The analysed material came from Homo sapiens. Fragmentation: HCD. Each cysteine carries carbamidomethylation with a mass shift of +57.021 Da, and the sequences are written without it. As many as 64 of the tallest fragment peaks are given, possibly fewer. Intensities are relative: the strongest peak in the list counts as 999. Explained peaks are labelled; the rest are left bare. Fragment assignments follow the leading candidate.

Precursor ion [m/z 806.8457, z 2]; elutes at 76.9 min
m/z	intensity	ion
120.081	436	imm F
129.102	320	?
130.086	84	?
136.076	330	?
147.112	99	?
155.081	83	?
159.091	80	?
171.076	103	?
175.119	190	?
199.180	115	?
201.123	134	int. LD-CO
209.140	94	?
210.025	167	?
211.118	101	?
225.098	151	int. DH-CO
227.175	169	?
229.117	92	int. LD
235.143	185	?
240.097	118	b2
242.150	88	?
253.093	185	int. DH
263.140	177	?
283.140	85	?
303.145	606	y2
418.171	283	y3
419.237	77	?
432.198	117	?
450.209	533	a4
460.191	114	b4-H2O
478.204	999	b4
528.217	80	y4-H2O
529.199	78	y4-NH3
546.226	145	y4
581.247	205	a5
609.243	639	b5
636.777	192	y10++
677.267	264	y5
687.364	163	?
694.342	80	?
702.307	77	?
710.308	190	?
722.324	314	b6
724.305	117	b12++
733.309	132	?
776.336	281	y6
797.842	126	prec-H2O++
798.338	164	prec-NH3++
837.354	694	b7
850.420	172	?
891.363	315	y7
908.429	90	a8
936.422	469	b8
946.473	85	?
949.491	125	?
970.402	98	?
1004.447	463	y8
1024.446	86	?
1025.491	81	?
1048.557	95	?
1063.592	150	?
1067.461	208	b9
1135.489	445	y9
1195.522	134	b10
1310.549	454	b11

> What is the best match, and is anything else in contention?
[Gln->pyro-Glu]-QQTHMLDVMQDHF
Confidence: 0.99

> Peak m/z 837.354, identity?
The m/z 837.354 peak is b7, meaning the first 7 residues (QQTHMLD), charge 1+.

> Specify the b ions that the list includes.
b2, b4, b5, b6, b7, b8, b9, b10, b11 and b12.